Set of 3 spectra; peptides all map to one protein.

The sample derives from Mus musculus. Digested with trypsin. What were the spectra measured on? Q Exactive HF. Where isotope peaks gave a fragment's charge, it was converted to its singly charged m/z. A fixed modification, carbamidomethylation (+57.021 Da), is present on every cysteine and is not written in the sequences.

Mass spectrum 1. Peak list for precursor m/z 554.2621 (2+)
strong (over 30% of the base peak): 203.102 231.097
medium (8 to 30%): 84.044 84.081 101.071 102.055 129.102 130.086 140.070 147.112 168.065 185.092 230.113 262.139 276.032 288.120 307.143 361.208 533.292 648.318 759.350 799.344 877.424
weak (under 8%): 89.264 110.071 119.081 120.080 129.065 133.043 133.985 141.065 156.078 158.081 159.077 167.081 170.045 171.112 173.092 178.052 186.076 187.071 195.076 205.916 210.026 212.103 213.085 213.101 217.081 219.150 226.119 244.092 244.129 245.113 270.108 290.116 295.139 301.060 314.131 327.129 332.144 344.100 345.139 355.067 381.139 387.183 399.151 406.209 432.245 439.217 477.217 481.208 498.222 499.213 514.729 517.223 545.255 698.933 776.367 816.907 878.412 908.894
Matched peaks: 203.102 = a2; 231.097 = b2; 262.139 = y2; 648.318 = y6; 877.424 = y8; 533.292 = y5; 147.112 = y1; 129.102 = y1-H2O; 84.044 = Imm-E-H2O; 101.071 = Imm-Q; 230.113 = internal TQ; 84.081 = Imm-K-NH3; 759.350 = y7-NH3; 361.208 = y3; 130.086 = y1-NH3; 288.120 = internal DTA; 102.055 = Imm-E; 432.245 = y4; 270.108 = internal DTA-H2O; 345.139 = internal TQD; 212.103 = internal TQ-H2O; 173.092 = internal TA; 327.129 = internal TQD-H2O; 171.112 = internal AV; 244.129 = y2-H2O; 217.081 = internal DT; 545.255 = p-H2O++; 244.092 = internal QD; 213.085 = b2-H2O; 332.144 = b3; 245.113 = y2-NH3; 314.131 = b3-H2O; 439.217 = y8++
Candidates, best first:
  TETQDTAVDK: 99%

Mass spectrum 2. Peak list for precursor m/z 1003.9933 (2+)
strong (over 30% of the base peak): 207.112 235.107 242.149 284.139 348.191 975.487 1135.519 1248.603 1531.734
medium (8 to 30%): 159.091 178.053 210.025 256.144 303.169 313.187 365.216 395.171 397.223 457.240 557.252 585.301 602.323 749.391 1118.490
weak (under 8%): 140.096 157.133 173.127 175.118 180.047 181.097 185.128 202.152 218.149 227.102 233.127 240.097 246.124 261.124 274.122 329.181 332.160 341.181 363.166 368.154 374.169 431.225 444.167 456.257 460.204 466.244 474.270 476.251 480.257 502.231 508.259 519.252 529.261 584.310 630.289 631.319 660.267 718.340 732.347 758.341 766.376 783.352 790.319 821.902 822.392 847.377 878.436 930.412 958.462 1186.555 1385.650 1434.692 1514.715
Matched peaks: 975.487 = y8; 235.107 = b2; 1531.734 = y12; 1135.519 = y9; 284.139 = internal PW; 207.112 = a2; 348.191 = b3; 1248.603 = y10; 242.149 = internal LQ; 749.391 = y6; 397.223 = internal PWL; 256.144 = internal PW-CO; 159.091 = Imm-W; 557.252 = internal PWLC; 457.240 = y4-NH3; 602.323 = y5; 1118.490 = y9-NH3; 585.301 = y5-NH3; 313.187 = internal ALQ; 958.462 = y8-NH3; 456.257 = y4-H2O; 227.102 = internal PE; 185.128 = internal AL; 329.181 = y3-NH3; 502.231 = internal PEFQ; 630.289 = internal PEFQQ; 476.251 = b4; 766.376 = y12++; 274.122 = internal LC; 878.436 = y7; 218.149 = y2; 1434.692 = y11; 157.133 = internal AL-CO; 1514.715 = y12-NH3; 758.341 = internal PEFQQQ; 474.270 = y4; 460.204 = internal WLC; 374.169 = internal PEF; 783.352 = internal PWLCPE
Candidates, best first:
  YALQPWLCPEFQQQAK: 99%

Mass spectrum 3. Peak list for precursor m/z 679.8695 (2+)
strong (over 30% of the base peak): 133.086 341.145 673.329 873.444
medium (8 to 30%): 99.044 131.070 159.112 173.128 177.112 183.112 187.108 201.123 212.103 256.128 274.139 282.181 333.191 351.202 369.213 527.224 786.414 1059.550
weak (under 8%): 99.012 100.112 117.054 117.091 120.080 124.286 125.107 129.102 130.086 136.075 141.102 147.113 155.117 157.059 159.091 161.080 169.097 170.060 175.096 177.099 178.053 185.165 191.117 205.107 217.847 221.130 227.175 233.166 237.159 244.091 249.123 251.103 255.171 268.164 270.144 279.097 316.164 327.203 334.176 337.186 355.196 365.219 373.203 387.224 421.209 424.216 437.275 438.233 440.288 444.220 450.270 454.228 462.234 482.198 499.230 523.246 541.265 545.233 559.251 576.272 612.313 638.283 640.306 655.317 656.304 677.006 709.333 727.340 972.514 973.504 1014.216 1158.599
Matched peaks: 673.329 = y5; 873.444 = y7; 341.145 = internal PNE; 201.123 = b2; 369.213 = b4-H2O; 282.181 = b3-H2O; 159.112 = internal SV-CO; 256.128 = internal SVS-H2O; 187.108 = internal SV; 1059.550 = y9; 333.191 = y2; 173.128 = a2; 527.224 = internal PNEW; 212.103 = internal PN; 183.112 = b2-H2O; 786.414 = y6; 274.139 = internal SVS; 656.304 = y5-NH3; 169.097 = internal SV-H2O; 444.220 = y3-H2O; 972.514 = y8; 147.113 = y1; 159.091 = Imm-W; 387.224 = b4; 454.228 = internal LPNE; 655.317 = y5-H2O; 462.234 = y3; 129.102 = y1-H2O; 576.272 = y4; 316.164 = y2-NH3; 130.086 = y1-NH3; 559.251 = y4-NH3; 244.091 = internal NE
Candidates, best first:
  LSVSVSLPNEWK: 99%

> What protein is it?
Acrosomal protein KIAA1210 (Kiaa1210, E9Q0C6).